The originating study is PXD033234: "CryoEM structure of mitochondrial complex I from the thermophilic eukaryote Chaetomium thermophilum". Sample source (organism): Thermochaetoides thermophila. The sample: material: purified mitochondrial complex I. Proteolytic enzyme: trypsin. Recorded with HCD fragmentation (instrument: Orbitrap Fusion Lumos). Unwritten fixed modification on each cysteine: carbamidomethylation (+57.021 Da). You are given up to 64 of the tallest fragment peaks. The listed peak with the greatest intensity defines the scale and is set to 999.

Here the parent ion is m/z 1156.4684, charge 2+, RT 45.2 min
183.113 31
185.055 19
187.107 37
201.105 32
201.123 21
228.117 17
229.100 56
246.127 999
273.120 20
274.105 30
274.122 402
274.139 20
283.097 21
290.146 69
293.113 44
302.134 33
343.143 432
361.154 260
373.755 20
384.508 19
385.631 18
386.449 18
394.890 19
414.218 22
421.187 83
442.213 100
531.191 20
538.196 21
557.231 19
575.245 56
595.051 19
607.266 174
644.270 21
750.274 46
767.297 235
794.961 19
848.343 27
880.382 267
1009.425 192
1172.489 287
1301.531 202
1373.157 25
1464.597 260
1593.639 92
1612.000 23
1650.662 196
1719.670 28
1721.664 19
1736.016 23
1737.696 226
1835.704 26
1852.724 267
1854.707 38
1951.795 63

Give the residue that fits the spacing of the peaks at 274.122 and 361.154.
The distance between the peaks is 87.032, which fits the residue mass of serine (S), 87.032.

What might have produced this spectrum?
CISVDSGEYEYELCWMDR [0.99]

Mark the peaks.
290.146 → y2
421.187 → y3
607.266 → y4
767.297 → y5
880.382 → y6
1009.425 → y7
1172.489 → y8
1301.531 → y9
1464.597 → y10
1593.639 → y11
1650.662 → y12
1737.696 → y13
1852.724 → y14
1951.795 → y15
274.122 → b2
361.154 → b3
575.245 → b5
848.343 → b8
273.120 → y2-NH3
750.274 → y5-NH3
1719.670 → y13-H2O
1835.704 → y14-NH3
343.143 → b3-H2O
442.213 → b4-H2O
644.270 → b6-H2O
246.127 → a2
183.113 → internal-IS-H2O
187.107 → internal-SV
201.123 → internal-IS
274.105 → internal-SGE
293.113 → internal-EY
302.134 → internal-SVD

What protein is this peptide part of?
Glucosidase 2 subunit beta (CTHT_0046400, G0S9M2, Chaetomium thermophilum), residues 438 to 455.